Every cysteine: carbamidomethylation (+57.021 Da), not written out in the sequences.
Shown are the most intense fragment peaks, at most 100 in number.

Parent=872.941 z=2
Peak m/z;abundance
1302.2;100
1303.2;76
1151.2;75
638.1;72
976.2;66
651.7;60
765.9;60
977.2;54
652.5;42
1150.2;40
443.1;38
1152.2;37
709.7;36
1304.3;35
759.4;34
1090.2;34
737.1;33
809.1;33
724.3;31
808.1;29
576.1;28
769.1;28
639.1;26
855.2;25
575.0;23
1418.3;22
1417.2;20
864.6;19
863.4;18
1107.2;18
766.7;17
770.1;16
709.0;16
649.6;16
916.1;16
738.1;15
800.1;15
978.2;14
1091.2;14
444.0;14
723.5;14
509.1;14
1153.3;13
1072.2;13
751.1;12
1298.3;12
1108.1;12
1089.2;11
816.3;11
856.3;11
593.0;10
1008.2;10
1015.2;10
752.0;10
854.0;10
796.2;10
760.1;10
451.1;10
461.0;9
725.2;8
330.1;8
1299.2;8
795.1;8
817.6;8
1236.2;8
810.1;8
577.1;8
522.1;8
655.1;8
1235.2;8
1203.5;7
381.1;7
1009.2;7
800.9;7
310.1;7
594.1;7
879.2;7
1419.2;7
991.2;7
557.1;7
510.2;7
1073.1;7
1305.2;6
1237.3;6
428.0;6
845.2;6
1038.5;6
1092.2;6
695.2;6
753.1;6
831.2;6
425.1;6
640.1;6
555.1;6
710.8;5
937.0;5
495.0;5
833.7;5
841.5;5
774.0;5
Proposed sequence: ITIDPDNPAAVEQYAK
Confidence: 99%
Modifications: none
Monoisotopic mass: 1743.8679 Da
Share of listed intensity explained: 46%
Bonds covered: 12 of 15
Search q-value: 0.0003
Observed mass: 1743.867 Da
Residues the ladder does not order: P5-D6, Y14-K16
What each peak is: b3-H2O at 310.1, y3 at 381.1, b4-H2O at 425.1, b4 at 443.1, b4 isotope at 444.0, y4 at 509.1, b5-H2O at 522.1, y5 at 638.1, y5 isotope at 639.1, y12(2+) at 651.7, b6 at 655.1, y13(2+) at 709.7, y6 at 737.1, y6 isotope at 738.1, b7-H2O at 751.1, y14(2+) at 765.9, b7 at 769.1, b7 isotope at 770.1, y7 at 808.1, y15(2+) at 816.3, y8 at 879.2, y9 at 976.2, b10-NH3 at 991.2, b10 at 1008.2, b10 isotope at 1009.2, y10 at 1090.2, y10 isotope at 1091.2, b11 at 1107.2, b11 isotope at 1108.1, y12 at 1302.2, y12 isotope at 1303.2

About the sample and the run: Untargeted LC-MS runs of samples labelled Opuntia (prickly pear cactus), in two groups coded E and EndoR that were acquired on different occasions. Proteins were proteolysed with trypsin. Fragmentation was done with CID. Expect fragment mass errors of up to 0.5 m/z.